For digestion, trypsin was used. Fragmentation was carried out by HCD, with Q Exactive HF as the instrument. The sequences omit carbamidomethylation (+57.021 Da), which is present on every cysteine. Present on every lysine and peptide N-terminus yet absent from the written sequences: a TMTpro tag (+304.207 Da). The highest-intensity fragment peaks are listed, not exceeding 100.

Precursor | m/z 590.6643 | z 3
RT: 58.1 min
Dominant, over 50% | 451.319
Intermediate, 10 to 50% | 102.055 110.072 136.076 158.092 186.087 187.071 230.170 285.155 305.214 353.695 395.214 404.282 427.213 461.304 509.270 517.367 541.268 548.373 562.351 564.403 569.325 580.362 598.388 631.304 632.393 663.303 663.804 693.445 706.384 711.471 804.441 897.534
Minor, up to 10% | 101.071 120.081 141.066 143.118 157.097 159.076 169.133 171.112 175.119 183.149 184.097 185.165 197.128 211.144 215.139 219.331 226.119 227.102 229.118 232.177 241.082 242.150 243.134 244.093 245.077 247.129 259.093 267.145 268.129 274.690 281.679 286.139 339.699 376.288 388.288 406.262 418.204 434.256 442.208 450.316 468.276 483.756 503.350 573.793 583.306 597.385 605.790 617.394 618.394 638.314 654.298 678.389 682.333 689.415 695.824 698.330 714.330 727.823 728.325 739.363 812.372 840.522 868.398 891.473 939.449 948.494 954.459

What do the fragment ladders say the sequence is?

The precursor sits at m/z 590.6643 with charge 3+, so the neutral mass is 1768.971 Da.

The y series is read from the C-terminus and starts from water plus a proton (19.018):
y1 451.319: +432.301 = K(+304.21)
y2 564.403: +113.084 = L/I
y3 693.445: +129.042 = E
Gap from the last y ion to MH+: 1076.53 = an unread stretch

b series (read from the N-terminus; start 1.007, a proton):
b1 404.282: +403.275 = V with the terminal +304.21
b2 517.367: +113.085 = L/I
b3 632.393: +115.026 = D
b4 689.415: +57.022 = G
b5 804.441: +115.026 = D
b6 891.473: +87.032 = S
b7 948.494: +57.021 = G

Joining the ladders at b 948.494 and y 693.445: 129.05 = E

VLDGDSGEELK, calculated mass 1768.970 Da, is the peptide that was matched. Caveat: nothing in these steps tells L from I.

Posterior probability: 0.99
Fragment matches: 102.055 is imm E, 286.139 is int. LDG, 305.214 is cleaved tag, 376.288 is a1, 404.282 is b1, 451.319 is y1, 517.367 is b2, 564.403 is y2, 632.393 is b3, 689.415 is b4, 693.445 is y3, 804.441 is b5, 891.473 is b6, 948.494 is b7